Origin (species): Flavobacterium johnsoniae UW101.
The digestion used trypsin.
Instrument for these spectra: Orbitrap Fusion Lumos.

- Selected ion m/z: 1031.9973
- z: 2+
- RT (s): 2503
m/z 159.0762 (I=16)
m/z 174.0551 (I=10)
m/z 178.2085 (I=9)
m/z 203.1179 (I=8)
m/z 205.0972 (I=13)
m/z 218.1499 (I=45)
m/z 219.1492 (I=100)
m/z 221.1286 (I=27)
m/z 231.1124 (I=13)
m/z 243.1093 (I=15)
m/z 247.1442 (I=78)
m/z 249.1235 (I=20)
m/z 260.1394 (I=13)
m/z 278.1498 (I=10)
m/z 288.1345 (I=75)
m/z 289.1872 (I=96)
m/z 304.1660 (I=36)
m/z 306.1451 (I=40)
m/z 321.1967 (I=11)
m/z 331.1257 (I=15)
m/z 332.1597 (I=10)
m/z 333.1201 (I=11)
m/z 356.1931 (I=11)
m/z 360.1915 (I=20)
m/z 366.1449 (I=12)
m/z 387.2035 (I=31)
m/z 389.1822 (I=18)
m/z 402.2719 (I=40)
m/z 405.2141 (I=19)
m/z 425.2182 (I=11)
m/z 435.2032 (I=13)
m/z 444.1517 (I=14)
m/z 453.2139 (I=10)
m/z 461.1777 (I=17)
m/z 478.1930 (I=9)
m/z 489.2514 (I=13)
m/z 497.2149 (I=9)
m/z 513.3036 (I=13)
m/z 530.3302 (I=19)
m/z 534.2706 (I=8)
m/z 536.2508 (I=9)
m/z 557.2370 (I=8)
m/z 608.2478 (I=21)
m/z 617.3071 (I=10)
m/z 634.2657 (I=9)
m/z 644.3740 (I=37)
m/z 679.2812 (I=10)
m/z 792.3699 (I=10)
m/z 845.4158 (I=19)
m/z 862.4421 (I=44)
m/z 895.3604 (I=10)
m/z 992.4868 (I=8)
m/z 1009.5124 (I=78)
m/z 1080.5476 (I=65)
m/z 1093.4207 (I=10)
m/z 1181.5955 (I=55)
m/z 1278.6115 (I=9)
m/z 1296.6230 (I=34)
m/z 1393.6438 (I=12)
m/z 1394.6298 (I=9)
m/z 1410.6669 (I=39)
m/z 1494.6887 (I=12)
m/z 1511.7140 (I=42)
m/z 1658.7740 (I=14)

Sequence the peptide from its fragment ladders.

Precursor at m/z 1031.9973 and 2+, hence neutral mass 2061.980 Da.

y ions, from the C-terminus, starting at water plus a proton (19.018):
y2 218.1499: +199.1321 = possibly A + K (order not shown)
y3 289.1872: +71.0373 = A
y4 402.2719: +113.0847 = L/I
y5 530.3302: +128.0583 = Q
y6 644.3740: +114.0438 = N
y(n) 862.4421: +218.0681 = possibly A + M(+15.99), or M + S (order not shown)
y(n) 1009.5124: +147.0703 = F
y(n) 1080.5476: +71.0352 = A
y(n) 1181.5955: +101.0479 = T
y(n) 1296.6230: +115.0275 = D
y(n) 1410.6669: +114.0439 = N
y(n) 1511.7140: +101.0471 = T
y(n) 1658.7740: +147.0600 = F
Final y -> MH+: 404.21 = a stretch of undetermined residues

In the b series, reading runs from the N-terminus and begins at a proton (1.007):
b2 247.1442: +246.1369 = possibly F + V (order not shown)
b3 304.1660: +57.0218 = G
b4 405.2141: +101.0481 = T

These steps get as far as [246.1369]GTFTNDTAF[218.0681]NQLA[199.1321], leaving the gaps open. Read L as L or I.

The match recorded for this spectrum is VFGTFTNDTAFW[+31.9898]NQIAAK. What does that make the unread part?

The gap of 246.1369 is VF, calculated 246.137.
The gap of 218.0681 is W[+31.9898], calculated 218.069.
The gap of 199.1321 is AK, calculated 199.132.
Peptide mass: 2061.980 Da (calculated).

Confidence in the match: 0.90
Assigned peaks: int GT at 159.0762; int FG at 205.0972; y2 at 218.1499; a2 at 219.1492; int TF-CO at 221.1286; int TF-H2O at 231.1124; int NQ at 243.1093; b2 at 247.1442; int TF at 249.1235; int FGT-H2O at 288.1345; y3 at 289.1872; b3 at 304.1660; int FGT at 306.1451; int TND at 331.1257; int W[+31.9898]N at 333.1201; int NQI at 356.1931; int FW[+31.9898] at 366.1449; b4-H2O at 387.2035; y4 at 402.2719; b4 at 405.2141; int FGTF at 453.2139; int W[+31.9898]NQ at 461.1777; int FTND at 478.1930; y5-NH3 at 513.3036; y5 at 530.3302; b5-H2O at 534.2706; int FW[+31.9898]NQ at 608.2478; y6 at 644.3740; y7-NH3 at 845.4158; y7 at 862.4421; y8-NH3 at 992.4868; y8 at 1009.5124; y9 at 1080.5476; y10 at 1181.5955; y11-H2O at 1278.6115; y11 at 1296.6230; y12-NH3 at 1393.6438; y12 at 1410.6669; y13-NH3 at 1494.6887; y13 at 1511.7140; y14 at 1658.7740